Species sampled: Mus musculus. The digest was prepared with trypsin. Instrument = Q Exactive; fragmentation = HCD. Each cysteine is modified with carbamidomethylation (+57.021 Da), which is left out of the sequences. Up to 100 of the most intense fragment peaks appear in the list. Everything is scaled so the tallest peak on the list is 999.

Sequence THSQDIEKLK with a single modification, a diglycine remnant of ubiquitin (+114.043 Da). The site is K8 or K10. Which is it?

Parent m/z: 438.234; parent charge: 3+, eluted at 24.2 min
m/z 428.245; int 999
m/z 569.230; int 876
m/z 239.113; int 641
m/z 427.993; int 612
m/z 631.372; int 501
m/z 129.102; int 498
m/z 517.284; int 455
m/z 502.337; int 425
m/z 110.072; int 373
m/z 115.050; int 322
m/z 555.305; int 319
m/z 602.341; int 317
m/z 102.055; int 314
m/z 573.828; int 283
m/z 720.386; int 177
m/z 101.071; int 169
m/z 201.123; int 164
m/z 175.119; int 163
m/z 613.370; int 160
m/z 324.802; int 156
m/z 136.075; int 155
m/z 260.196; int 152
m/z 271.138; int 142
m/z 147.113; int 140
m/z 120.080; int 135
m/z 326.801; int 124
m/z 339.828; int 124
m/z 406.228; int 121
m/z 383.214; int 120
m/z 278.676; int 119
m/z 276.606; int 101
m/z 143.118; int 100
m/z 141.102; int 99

K8 is the modified position, so the peptide reads THSQDIEK(gg)LK. On the basis of y1 at 147.113 and y2 at 260.196, the site that fits is K8, not K10.

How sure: almost certain, 99%
Peaks accounted for: 101.071 (immonium Q); 102.055 (immonium E); 110.072 (immonium H); 129.102 (y1-H2O); 147.113 (y1); 239.113 (b2); 260.196 (y2); 276.606 (b5-NH3(2+)); 502.337 (y3); 569.230 (b5); 613.370 (y4-H2O); 631.372 (y4)